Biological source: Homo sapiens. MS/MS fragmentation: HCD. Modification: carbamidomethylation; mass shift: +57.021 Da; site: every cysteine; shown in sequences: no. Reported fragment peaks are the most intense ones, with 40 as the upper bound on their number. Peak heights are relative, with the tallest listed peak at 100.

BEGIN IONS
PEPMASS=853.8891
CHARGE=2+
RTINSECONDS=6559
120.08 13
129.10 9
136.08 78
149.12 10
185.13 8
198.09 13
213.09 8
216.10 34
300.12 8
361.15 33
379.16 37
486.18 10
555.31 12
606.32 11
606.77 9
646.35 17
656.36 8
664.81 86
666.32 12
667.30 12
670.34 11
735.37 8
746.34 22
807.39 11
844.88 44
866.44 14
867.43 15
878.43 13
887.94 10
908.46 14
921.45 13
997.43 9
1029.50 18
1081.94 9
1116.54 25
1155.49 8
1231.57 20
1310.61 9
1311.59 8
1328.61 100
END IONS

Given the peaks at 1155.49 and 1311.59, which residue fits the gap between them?
Spacing 156.10 -> arginine (R), residue mass 156.10.

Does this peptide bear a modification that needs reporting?
Yes, record deamidation on N5.

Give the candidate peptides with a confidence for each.
1. QSYPN[Deamidated]SYSLNRYDV (0.99)

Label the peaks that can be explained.
y5 at 666.32; y7 at 866.44; y8 at 1029.50; y9 at 1116.54; y10 at 1231.57; y11 at 1328.61; y11^2 at 664.81; y12^2 at 746.34; b2 at 216.10; b3 at 379.16; b10 at 1155.49; b11 at 1311.59; y11-18 at 1310.61; b2-18 at 198.09; b3-18 at 361.15; p-18^2 at 844.88; internal PN[Deamidated] at 213.09; internal PN[Deamidated]S at 300.12; immonium Y at 136.08